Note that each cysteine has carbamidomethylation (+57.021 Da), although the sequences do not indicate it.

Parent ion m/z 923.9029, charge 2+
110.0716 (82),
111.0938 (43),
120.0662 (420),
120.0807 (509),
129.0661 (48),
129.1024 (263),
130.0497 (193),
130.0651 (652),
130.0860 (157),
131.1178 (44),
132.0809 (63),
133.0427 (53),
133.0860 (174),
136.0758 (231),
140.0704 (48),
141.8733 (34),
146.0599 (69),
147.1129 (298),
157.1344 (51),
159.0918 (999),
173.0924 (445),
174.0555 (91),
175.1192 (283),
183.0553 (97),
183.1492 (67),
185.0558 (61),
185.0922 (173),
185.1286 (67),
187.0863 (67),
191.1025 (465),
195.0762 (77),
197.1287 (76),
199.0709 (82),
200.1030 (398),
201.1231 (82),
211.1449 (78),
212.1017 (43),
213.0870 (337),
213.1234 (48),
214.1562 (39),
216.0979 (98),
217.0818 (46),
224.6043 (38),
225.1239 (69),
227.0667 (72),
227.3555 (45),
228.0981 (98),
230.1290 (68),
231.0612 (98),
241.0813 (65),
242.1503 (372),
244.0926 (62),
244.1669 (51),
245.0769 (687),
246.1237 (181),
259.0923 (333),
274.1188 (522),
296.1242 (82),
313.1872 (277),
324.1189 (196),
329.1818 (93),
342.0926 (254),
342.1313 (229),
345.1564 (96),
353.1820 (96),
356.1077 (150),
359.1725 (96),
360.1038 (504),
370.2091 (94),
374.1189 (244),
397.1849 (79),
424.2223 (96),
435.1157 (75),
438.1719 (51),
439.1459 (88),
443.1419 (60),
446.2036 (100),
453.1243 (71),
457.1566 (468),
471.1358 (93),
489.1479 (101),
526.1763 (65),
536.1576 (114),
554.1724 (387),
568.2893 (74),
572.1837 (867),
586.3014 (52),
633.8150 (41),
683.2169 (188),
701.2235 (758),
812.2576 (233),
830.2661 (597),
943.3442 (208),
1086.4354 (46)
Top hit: (pyro)-QTEDDEELAQLQSWAT [high, 99%]
Mods: cyclisation to pyroglutamate on the N-terminus; Monoisotopic mass: 1845.7905 Da; Mass error: +0.4 ppm; Bonds covered: 9 of 15
Ion assignments: [(120.07, "y(1)"), (191.10, "y(2)"), (213.09, "b(2)"), (342.13, "b(3)"), (457.16, "b(4)"), (572.18, "b(5)"), (701.22, "b(6)"), (830.27, "b(7)"), (943.34, "b(8)"), (173.09, "y(2)-H2O"), (359.17, "y(3)-H2O"), (446.20, "y(4)-H2O"), (195.08, "b(2)-H2O"), (324.12, "b(3)-H2O"), (439.15, "b(4)-H2O"), (554.17, "b(5)-H2O"), (683.22, "b(6)-H2O"), (812.26, "b(7)-H2O"), (185.09, "a(2)"), (157.13, "int(LA-CO)"), (185.13, "int(LA)"), (200.10, "int(AQ)"), (214.16, "int(QL-CO)"), (216.10, "int(QS)"), (217.08, "int(ED-CO)"), (227.07, "int(ED-H2O)"), (231.06, "int(DD)"), (241.08, "int(EE-H2O)"), (242.15, "int(QL)"), (245.08, "int(ED)"), (246.12, "int(SW-CO)"), (259.09, "int(EE)"), (274.12, "int(SW)"), (313.19, "int(LAQ)"), (329.18, "int(LQS)"), (342.09, "int(EDD-H2O)"), (345.16, "int(SWA)"), (356.11, "int(DEE-H2O)"), (360.10, "int(EDD)"), (370.21, "int(QLQ)"), (374.12, "int(DEE)"), (489.15, "int(EDDE)"), (159.09, "immonium W")]

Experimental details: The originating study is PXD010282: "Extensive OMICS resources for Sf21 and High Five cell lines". Species in the dataset: Spodoptera frugiperda and Trichoplusia ni. Sample details: strain: Sf21; material: cells; extract: tryptic peptides, high pH reversed-phase prefractionated; method: MaxQuant Andromeda peak list, HCD FTMS. The proteins had been digested by trypsin. These are deconvoluted peaks, so an ion of higher charge, the precursor included, can appear at its 1+ m/z.